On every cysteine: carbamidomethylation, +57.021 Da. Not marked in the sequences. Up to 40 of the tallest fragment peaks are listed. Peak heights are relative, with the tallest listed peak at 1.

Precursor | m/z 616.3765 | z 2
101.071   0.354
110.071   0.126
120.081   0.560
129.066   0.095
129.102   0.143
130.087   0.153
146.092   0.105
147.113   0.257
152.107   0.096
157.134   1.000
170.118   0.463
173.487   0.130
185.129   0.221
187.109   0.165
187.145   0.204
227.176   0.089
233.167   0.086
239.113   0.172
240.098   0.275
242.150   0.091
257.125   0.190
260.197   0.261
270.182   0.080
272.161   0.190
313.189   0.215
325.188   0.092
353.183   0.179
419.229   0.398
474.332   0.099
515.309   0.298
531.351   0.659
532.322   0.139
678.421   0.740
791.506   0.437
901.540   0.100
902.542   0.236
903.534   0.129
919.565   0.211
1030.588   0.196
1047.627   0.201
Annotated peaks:
147.113  y1
260.197  y2
474.332  y3
531.351  y4
678.421  y5
791.506  y6
919.565  y7
1047.627  y8
185.129  b2
313.189  b3
129.102  y1-18
130.087  y1-17
902.542  y7-17
1030.588  y8-17
157.134  a2
242.150  int IQ
257.125  int QQ
272.161  int GK(hib)
419.229  int FGK(hib)
101.071  imm. Q
120.081  imm. F
Matches:
#1 AIQQLFGK(hib)IK, probability 0.90
Chemical formula: C58H98N14O15 | Theoretical neutral mass: 1230.7336 Da | Mass error: +3.9 ppm | From protein: Vacuolar protein sorting-associated protein 53 homolog (Vps53, Q8CCB4) | Location: 103-112 | Stretches of unproven order: A1-I2

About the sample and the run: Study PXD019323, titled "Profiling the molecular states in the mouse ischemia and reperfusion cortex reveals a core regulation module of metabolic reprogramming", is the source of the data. The sample under study is from Mus musculus. The study examines how lactate accumulating during the ischemia stage of ischemic stroke affects brain injury through protein lysine lactylation. Label-free proteome and lactylproteome profiling compared mouse ischemic cortex from sham mice, mice after 6 h ischemia, and mice after 1.5 h ischemia plus 24 h reperfusion, with three replicates per group. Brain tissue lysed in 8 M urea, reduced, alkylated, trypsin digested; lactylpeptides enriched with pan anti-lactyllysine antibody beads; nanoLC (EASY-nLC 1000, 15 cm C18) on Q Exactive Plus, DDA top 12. Proteins were digested with trypsin. Spectra were acquired by HCD fragmentation; the instrument was Q Exactive Plus.